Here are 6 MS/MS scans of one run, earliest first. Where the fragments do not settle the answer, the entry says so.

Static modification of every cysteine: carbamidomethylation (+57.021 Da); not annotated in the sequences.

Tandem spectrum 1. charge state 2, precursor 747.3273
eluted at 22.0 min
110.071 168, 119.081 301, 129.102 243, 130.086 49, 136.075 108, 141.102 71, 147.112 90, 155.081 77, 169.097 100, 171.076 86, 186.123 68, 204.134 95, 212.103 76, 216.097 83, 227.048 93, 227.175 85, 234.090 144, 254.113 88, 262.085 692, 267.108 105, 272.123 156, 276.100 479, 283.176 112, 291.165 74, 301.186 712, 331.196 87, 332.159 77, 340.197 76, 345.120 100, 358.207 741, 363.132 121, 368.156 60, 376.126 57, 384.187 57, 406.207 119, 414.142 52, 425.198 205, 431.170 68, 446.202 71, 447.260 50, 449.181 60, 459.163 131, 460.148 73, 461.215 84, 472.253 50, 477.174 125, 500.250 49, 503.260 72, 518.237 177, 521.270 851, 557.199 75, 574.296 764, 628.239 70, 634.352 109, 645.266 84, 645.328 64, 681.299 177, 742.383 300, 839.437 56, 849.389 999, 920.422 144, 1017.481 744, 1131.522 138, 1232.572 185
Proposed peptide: TCTNPPPAHGGKPC
Estimated confidence: medium, 80%
Measured neutral mass: 1492.640 Da
Fragment annotation:
| m/z | ion |
|---|---|
| 110.07 | imm. H |
| 234.09 | a2 |
| 262.09 | b2 |
| 276.10 | y2 |
| 283.18 | int. GKP |
| 340.20 | int. GGKP |
| 345.12 | b3-H2O |
| 363.13 | b3 |
| 376.13 | int. CTN |
| 406.21 | int. NPPP |
| 449.18 | a4 |
| 459.16 | b4-H2O |
| 460.15 | b4-NH3 |
| 461.22 | y4 |
| 477.17 | b4 |
| 518.24 | y5 |
| 557.20 | b5-NH3 |
| 1017.48 | y10 |
| 1131.52 | y11 |
| 1232.57 | y12 |

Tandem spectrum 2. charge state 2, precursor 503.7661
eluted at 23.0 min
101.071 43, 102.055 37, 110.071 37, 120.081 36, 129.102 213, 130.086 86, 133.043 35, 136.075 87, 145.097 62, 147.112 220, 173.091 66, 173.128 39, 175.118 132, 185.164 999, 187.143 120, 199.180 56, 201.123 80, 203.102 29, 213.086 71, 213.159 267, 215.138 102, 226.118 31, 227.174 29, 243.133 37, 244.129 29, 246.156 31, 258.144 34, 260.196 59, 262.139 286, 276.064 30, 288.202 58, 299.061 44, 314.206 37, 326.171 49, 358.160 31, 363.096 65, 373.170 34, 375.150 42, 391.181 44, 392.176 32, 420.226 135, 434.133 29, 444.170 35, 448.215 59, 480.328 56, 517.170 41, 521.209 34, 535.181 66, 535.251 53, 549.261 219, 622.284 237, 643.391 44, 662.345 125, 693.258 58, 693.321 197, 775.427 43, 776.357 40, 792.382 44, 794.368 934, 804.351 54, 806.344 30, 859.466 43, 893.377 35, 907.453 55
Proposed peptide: ETIITASDR picked at isotope +1
Estimated confidence: fairly high, 90%
Mods: none | Molecular formula: C41H72N12O17 | Matched intensity: 12% | Backbone bonds with an ion: 5 of 8 | Measured neutral mass: 1005.518 Da (M+1 peak) | Residues whose order the peaks leave open: E1-T2, A6-D8
Fragment annotation:
| m/z | ion |
|---|---|
| 102.06 | a1 |
| 175.12 | y1 |
| 203.10 | a2 |
| 213.09 | b2-H2O |
| 326.17 | b3-H2O |
| 448.22 | y4 |
| 549.26 | y5 |
| 662.35 | y6 |
| 775.43 | y7 |

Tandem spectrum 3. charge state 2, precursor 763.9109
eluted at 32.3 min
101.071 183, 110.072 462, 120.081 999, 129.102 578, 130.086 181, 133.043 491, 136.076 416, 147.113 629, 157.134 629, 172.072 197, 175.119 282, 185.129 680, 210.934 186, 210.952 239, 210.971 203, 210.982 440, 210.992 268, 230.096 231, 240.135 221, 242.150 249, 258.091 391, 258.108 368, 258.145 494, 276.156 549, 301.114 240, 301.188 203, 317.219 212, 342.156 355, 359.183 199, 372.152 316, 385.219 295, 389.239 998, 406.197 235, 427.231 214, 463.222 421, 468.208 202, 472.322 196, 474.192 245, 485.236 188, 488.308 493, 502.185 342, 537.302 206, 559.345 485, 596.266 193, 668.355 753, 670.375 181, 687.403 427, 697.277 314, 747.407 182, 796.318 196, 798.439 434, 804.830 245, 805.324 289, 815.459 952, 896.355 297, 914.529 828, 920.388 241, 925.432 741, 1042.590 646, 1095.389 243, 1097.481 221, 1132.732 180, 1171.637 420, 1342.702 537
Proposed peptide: no confident match
Measured neutral mass: 1525.807 Da

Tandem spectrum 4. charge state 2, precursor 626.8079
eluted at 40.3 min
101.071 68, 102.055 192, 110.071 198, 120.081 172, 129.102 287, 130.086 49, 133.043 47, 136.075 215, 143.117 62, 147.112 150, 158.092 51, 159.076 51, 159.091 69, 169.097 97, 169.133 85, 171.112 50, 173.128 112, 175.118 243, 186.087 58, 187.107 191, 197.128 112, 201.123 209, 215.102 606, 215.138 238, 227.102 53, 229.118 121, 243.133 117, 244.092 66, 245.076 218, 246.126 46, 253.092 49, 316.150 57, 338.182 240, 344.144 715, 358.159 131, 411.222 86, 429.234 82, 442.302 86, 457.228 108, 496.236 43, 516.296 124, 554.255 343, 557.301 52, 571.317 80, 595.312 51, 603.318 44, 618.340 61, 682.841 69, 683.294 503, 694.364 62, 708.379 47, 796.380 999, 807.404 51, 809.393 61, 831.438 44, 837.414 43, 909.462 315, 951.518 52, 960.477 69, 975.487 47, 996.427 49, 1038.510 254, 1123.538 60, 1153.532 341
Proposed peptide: unassigned
Measured neutral mass: 1251.601 Da

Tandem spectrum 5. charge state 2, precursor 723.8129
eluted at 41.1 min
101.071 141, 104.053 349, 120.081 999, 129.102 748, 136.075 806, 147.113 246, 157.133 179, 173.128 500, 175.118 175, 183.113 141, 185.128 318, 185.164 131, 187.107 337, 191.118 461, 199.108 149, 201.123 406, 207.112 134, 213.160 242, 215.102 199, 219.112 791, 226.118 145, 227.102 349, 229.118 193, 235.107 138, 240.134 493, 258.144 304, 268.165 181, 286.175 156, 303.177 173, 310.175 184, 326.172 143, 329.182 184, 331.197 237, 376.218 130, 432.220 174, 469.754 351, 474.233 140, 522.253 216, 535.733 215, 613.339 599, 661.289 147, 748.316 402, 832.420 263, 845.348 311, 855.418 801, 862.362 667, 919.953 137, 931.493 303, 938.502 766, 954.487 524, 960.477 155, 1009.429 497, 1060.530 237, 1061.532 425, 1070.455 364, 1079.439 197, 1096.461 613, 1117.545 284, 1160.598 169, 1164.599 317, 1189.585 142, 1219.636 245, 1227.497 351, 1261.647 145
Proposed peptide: FAMSFNSNDEQR picked at isotope +1
Estimated confidence: high, 99%
Mods: none | Molecular formula: C60H88N18O22S | Matched intensity: 30% | Backbone bonds with an ion: 9 of 11 | Measured neutral mass: 1445.611 Da (M+1 peak) | Residues whose order the peaks leave open: F1-A2, N8-D9
Fragment annotation:
| m/z | ion |
|---|---|
| 101.07 | imm. Q |
| 104.05 | imm. M |
| 120.08 | imm. F |
| 175.12 | y1 |
| 191.12 | a2 |
| 219.11 | b2 |
| 303.18 | y2 |
| 432.22 | y3 |
| 661.29 | y5 |
| 748.32 | y6 |
| 862.36 | y7 |
| 1009.43 | y8 |
| 1079.44 | y9-NH3 |
| 1096.46 | y9 |
| 1227.50 | y10 |

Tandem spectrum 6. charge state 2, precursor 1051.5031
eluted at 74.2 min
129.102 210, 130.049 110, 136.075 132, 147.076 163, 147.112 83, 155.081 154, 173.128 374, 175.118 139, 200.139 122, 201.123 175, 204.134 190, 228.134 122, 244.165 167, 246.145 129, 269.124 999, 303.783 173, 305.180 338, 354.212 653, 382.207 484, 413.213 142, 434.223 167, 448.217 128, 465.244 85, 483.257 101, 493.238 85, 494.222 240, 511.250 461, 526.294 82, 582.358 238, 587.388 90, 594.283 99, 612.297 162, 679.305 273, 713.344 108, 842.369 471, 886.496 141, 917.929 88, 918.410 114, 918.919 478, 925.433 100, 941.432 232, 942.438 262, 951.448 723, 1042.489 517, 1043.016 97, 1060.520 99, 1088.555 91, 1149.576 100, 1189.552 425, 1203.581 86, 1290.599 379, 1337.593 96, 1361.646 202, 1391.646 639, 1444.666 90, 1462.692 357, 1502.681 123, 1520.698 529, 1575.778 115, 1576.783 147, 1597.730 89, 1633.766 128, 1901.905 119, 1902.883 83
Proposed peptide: no peptide assigned
Measured neutral mass: 2100.992 Da

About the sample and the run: Sample species: Actinia fragacea. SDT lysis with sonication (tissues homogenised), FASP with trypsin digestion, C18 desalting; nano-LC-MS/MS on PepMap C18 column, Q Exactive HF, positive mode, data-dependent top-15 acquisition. Sample conditions: material: nematocysts; extract: SDT buffer protein extract, trypsin digest. enzyme=trypsin. Analysis was carried out on Q Exactive HF.